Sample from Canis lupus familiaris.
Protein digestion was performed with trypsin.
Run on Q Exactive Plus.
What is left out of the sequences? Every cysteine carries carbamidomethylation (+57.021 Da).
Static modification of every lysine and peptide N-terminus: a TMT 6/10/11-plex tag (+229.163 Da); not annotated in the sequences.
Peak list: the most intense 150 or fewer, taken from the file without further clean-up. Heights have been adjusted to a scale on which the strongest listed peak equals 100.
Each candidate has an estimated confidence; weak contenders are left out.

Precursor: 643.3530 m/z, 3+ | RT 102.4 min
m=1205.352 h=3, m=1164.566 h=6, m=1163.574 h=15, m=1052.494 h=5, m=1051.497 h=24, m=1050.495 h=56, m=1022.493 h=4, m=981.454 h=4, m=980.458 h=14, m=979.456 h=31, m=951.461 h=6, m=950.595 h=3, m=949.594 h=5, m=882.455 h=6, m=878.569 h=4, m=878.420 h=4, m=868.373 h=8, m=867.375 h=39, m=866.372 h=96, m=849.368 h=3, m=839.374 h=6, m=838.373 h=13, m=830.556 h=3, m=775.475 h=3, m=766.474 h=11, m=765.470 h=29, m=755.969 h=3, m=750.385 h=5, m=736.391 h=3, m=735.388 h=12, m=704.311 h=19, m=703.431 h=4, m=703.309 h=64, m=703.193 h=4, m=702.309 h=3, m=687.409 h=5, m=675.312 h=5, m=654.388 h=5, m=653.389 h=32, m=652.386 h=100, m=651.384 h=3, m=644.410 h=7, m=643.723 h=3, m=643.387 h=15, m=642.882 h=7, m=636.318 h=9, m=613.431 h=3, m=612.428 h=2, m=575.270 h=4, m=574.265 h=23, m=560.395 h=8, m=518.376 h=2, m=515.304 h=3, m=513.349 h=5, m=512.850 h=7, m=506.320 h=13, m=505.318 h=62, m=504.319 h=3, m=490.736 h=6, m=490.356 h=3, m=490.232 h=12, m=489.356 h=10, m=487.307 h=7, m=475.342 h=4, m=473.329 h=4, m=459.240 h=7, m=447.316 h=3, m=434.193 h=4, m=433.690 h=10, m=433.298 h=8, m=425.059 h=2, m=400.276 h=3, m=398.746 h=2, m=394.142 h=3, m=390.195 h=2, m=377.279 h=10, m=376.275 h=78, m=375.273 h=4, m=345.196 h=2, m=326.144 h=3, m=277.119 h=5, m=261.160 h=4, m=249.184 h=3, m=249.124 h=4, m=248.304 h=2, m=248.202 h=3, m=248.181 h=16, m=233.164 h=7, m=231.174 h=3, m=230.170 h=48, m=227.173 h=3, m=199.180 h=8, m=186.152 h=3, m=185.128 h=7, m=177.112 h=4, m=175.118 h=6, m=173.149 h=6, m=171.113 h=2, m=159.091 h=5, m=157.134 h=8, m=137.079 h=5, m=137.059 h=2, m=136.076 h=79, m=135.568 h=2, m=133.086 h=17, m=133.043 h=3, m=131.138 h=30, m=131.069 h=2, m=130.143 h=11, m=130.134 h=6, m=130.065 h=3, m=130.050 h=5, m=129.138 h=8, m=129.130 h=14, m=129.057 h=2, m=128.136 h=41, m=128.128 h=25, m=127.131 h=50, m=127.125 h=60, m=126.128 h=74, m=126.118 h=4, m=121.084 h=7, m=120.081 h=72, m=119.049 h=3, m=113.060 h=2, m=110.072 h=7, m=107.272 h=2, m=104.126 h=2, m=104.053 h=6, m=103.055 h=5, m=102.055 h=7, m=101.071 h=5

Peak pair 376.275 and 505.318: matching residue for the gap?
The separation is 129.043, consistent with glutamate (E) at residue mass 129.043.

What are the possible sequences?
NDDEYLALIFEK
Conf.: 99%

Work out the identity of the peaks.
102.055 imm E, 120.081 imm F, 121.084 imm F 13C, 126.118 reporter, 126.128 reporter, 127.125 reporter, 127.131 reporter, 128.128 reporter, 128.136 reporter, 129.130 reporter, 129.138 reporter, 130.134 reporter, 130.143 reporter, 131.138 reporter, 136.076 imm Y, 137.079 imm Y 13C, 157.134 int. LA-CO, 185.128 int. LA, 199.180 int. LI-CO, 227.173 int. LI, 230.170 intact tag, 231.174 intact tag 13C, 233.164 int. IF-CO, 249.124 int. FE-CO, 261.160 int. IF, 277.119 int. FE, 376.275 y1, 377.279 y1 13C, 459.240 b2, 487.307 y2-H2O, 505.318 y2, 506.320 y2 13C, 574.265 b3, 575.270 b3 13C, 652.386 y3, 653.389 y3 13C, 654.388 y3 13C2, 675.312 a4, 703.309 b4, 704.311 b4 13C, 765.470 y4, 766.474 y4 13C, 838.373 a5, 839.374 a5 13C, 866.372 b5, 867.375 b5 13C, 868.373 b5 13C2, 949.594 y6, 950.595 y6 13C, 951.461 a6, 979.456 b6, 980.458 b6 13C, 981.454 b6 13C2, 1022.493 a7, 1050.495 b7, 1051.497 b7 13C, 1052.494 b7 13C2, 1163.574 b8

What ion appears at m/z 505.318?
That's y2 at m/z 505.318, in other words the last 2 residues (EK), charge 1+.